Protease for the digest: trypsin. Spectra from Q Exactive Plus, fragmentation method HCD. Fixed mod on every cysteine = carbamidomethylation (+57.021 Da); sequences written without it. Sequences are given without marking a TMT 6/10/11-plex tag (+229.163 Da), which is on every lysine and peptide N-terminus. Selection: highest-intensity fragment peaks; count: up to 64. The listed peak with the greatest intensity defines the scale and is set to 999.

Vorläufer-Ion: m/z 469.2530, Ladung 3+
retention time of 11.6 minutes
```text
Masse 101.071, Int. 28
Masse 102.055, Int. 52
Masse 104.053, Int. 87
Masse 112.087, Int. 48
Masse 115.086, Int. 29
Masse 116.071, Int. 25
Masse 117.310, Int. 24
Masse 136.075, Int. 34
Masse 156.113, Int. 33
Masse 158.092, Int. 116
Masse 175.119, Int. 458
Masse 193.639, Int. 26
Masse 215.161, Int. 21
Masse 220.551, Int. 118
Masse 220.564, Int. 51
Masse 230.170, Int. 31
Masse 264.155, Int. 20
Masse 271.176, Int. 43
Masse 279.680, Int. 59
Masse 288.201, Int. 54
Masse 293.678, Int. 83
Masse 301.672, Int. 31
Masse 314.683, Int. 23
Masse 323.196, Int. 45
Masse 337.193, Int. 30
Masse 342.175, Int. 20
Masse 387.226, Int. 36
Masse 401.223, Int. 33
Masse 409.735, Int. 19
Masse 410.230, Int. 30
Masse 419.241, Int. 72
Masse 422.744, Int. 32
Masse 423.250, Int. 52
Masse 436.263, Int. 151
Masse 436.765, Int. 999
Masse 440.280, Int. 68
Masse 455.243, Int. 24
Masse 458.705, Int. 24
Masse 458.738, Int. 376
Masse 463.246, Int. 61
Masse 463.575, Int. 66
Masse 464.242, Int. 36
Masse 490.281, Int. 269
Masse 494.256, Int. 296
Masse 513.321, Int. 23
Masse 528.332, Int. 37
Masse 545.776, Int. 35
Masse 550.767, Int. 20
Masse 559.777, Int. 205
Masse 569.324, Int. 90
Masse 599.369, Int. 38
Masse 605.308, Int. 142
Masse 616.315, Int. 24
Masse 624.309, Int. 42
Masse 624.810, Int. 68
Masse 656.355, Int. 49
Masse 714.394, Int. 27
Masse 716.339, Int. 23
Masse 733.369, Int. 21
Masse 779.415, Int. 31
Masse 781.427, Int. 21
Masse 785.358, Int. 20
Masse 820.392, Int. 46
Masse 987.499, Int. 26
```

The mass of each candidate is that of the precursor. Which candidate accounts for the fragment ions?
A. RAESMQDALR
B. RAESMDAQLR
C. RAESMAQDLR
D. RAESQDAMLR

RAESQDAMLR, labeled D.

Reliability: 99%
Fragment assignments:
101.07	imm Q
102.06	imm E
104.05	imm M
112.09	imm R-NH3
158.09	y1-NH3
175.12	y1
193.64	b1^2
230.17	cleaved tag
271.18	y2-NH3
288.20	y2
293.68	b3^2
337.19	b4^2
401.22	b5^2
419.24	y3
440.28	b2-NH3
458.74	b6^2
463.25	prec-H2O^3
463.58	prec-NH3^3
490.28	y4
494.26	b7^2
550.77	b8-H2O^2
559.78	b8^2
569.32	b3-NH3
605.31	y5
616.32	b9^2
656.36	b4-NH3
716.34	y6-NH3
733.37	y6
820.39	y7
987.50	b7